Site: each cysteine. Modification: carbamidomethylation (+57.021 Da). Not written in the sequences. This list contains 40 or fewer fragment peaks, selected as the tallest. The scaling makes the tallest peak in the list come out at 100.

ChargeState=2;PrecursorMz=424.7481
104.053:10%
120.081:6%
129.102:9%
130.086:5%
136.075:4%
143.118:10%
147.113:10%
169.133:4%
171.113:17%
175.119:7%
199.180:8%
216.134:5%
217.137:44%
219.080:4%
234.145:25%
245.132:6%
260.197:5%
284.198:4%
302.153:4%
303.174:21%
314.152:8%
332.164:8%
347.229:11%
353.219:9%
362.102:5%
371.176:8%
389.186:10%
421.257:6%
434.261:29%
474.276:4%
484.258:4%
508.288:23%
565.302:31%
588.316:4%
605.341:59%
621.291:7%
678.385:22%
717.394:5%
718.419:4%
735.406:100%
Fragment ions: 147.113 = y1, 234.145 = y2, 347.229 = y3, 434.261 = y4, 565.302 = y5, 678.385 = y6, 735.406 = y7, 171.113 = b2, 284.198 = b3, 129.102 = y1-H2O, 130.086 = y1-NH3, 216.134 = y2-H2O, 717.394 = y7-H2O, 484.258 = b5-H2O, 143.118 = a2, 217.137 = int. LM-CO, 219.080 = int. MS, 245.132 = int. LM, 302.153 = int. GLM, 314.152 = int. LMS-H2O, 332.164 = int. LMS, 389.186 = int. GLMS, 104.053 = imm M
Sequence: IGLMSLSK
Certainty: almost certain
PTMs: none
Calculated mass: 847.4837 Da
Error: -2.4 ppm
Cleavages seen: 7 of 7
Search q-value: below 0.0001
Protein: Utrophin (UTRN, P46939)
Position in protein: 2958-2965
Species: Homo sapiens
Measured neutral mass: 847.482 Da
Order taken from the database: none

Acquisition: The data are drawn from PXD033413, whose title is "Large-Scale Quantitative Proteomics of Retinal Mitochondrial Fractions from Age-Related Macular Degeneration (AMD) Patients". Biological source: Homo sapiens. Sample details: material: retinal pigment epithelium, organelle-enriched fraction; clinical group: early AMD (Minnesota Grading System stage 2). The digestion used trypsin. MS/MS acquired on Orbitrap Fusion Lumos.